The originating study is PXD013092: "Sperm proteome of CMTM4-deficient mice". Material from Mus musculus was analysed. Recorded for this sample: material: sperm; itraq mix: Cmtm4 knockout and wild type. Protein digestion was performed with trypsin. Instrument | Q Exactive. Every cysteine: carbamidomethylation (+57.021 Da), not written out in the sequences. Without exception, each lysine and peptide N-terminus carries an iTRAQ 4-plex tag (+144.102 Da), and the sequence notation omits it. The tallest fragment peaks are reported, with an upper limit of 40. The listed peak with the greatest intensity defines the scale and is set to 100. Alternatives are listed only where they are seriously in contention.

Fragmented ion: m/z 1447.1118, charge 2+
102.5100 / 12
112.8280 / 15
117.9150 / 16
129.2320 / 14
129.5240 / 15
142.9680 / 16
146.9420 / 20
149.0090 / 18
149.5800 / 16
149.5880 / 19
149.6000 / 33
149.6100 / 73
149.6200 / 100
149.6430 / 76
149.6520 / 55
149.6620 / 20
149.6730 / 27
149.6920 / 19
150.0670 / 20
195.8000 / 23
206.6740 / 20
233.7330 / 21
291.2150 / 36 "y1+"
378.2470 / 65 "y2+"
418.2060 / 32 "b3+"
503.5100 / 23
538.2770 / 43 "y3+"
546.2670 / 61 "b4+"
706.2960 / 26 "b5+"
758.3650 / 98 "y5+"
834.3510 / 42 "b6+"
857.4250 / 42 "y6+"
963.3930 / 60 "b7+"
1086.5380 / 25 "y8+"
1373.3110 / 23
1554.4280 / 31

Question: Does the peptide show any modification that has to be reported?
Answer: No, nothing to report.

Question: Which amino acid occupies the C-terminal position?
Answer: It is lysine (K).

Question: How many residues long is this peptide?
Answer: 21 residues long.

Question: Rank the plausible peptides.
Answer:
  SEGQCQEYCNFMETQVGYCSK - firm, 99%

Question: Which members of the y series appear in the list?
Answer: y1, y2, y3, y5, y6 and y8.

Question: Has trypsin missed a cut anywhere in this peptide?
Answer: It has none.